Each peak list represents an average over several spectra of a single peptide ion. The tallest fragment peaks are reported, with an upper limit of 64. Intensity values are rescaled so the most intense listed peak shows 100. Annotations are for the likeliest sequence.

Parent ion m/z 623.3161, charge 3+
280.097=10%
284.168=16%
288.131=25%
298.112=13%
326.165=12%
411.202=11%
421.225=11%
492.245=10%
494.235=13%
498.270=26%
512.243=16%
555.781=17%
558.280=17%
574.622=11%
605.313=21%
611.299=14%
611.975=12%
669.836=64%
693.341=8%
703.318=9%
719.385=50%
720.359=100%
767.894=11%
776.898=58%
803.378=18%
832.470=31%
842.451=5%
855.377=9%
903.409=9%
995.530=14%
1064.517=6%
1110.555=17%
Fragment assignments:
y2: 284.168
y3: 421.225
y6: 719.385
y7: 832.470
y8: 995.530
y8²⁺: 498.270
y9: 1110.555
y9²⁺: 555.781
y10²⁺: 605.313
y11²⁺: 669.836
y12²⁺: 720.359
y13²⁺: 776.898
y13-H2O²⁺: 767.894
b2-H2O: 298.112
b3-H2O: 411.202
b4-H2O: 512.243
b7-H2O: 855.377
a2: 288.131
Plausible peptides:
#1 EWLTEVDYLGQLHHK	near certain
Modified residues: none
Elemental formula: C86H126N22O25
Explained intensity: 77%
Bond coverage: 10 of 14
Residues the ladder does not order: E1-W2, G10-L12, H14-K15

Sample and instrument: Organism: Zea mays. The method of fragmentation was CID.